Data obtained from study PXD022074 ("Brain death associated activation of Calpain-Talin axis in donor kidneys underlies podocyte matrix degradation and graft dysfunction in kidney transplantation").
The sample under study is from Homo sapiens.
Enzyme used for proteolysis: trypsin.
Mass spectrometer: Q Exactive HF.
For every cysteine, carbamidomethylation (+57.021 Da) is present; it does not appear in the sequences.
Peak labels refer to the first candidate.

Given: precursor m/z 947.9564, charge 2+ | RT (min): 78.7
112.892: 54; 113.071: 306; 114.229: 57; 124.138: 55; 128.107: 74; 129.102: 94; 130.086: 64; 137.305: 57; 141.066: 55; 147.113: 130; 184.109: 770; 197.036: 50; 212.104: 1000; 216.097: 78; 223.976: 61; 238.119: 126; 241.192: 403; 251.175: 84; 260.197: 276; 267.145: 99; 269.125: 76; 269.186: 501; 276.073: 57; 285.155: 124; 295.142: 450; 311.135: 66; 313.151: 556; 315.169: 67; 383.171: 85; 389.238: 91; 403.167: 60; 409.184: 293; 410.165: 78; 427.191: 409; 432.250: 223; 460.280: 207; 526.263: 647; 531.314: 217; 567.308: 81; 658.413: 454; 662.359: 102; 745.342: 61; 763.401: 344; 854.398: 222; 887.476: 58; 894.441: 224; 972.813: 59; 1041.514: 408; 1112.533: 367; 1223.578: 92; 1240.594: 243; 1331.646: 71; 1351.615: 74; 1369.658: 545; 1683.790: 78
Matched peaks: y1 +K 147.113 | y2 +I 260.197 | y3 +E 389.238 | y4 +A 460.280 | y5 +A 531.314 | y6 +M 662.359 | y7 +T 763.401 | y8 +M 894.441 | y9 +F 1041.514 | y10 +A 1112.533 | y11 +Q 1240.594 | y12 +E 1369.658 | y15 +TNV 1683.790 | b1 +[+26.0157]-N 141.066 | b2 +A 212.104 | b3 +T 313.151 | b4 +N 427.191 | b5 +V 526.263 | b8 +EQA 854.398 | y1-H2O 129.102 | y1-NH3 130.086 | y11-NH3 1223.578 | y12-H2O 1351.615 | b3-H2O 295.142 | b4-H2O 409.184 | b4-NH3 410.165 | a1 113.071 | a2 184.109 | a3 285.155 | internal-TN 216.097 | internal-TNV 315.169 | internal-MAAE 403.167
Top hit: [+26.0157]-NATNVEQAFMTMAAEIK, 0.90
Theoretical neutral mass: 1893.8965 Da; Precursor mass error: +0.9 ppm; Bond coverage: 16 of 16; Observed mass: 1893.898 Da; Stretches of unproven order: none